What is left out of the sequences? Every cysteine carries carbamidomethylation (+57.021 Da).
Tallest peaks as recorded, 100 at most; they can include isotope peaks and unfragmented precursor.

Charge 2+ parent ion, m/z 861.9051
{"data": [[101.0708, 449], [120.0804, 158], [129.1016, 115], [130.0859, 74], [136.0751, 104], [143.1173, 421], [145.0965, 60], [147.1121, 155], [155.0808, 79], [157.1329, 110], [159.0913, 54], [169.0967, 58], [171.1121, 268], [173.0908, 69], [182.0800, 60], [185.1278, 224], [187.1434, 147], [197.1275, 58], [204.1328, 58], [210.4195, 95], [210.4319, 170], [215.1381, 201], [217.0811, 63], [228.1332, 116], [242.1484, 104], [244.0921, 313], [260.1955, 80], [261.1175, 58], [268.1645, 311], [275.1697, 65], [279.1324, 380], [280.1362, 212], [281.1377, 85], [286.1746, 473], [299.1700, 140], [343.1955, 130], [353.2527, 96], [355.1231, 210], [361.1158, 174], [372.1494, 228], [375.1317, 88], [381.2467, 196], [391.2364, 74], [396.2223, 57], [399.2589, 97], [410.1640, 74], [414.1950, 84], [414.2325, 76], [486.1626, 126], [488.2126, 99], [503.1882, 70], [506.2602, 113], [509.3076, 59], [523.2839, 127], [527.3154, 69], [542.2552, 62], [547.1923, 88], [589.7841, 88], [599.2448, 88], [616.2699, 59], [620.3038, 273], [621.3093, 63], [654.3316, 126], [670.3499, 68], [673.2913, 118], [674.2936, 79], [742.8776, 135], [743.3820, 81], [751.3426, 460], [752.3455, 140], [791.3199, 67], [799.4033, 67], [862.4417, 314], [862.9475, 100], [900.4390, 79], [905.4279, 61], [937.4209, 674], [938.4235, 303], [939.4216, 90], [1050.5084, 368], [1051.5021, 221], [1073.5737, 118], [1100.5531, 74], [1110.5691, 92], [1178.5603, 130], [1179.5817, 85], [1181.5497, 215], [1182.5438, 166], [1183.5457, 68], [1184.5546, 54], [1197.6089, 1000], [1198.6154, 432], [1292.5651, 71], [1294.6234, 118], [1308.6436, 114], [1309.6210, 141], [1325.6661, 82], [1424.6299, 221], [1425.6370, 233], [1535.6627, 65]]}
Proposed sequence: AVQDQMLWMNDMLK, confident
PTMs: none
Formula: C74H119N19O22S3
Source protein: Spectrin beta chain (LOC116290061, A0A6P8HCV3)
Position in protein: 1964-1977
Observed mass: 1721.796 Da
Peptide ends: one end was not made by the enzyme
Order not shown by the fragments: A1-V2
Peaks accounted for:
y7 937.4209
y6 751.3426
immonium Q 101.0708
a2 143.1173
y8 1050.5084
y7 13C 938.4235
y5 620.3038
b2 171.1121
y11 13C 1425.6370
int QDQ 372.1494
y11 1424.6299
y9 1181.5497
int MND 361.1158
y9 13C 1182.5438
y1 147.1121
y6 13C 752.3455
b3 299.1700
b6 673.2913
y1-18 129.1016
y4 506.2602
int DQML 488.2126
y7 13C2 939.4216
int WMND 547.1923
int DQM 375.1317
b4 414.1950
y2 260.1955
b6 13C 674.2936
y1-17 130.0859
y3 391.2364
y10-17 1292.5651
int QDQM 503.1882
y9 13C2 1183.5457
y12-17 1535.6627
y5 13C 621.3093
b5 542.2552
y9 13C3 1184.5546
immonium W 159.0913

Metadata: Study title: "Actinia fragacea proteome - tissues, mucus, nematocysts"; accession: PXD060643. The sample analysed here came from Actinia fragacea. Sample conditions: extract: SDT buffer protein extract, trypsin digest. Proteolysis was carried out with trypsin. Measurements were performed with Q Exactive HF as the instrument.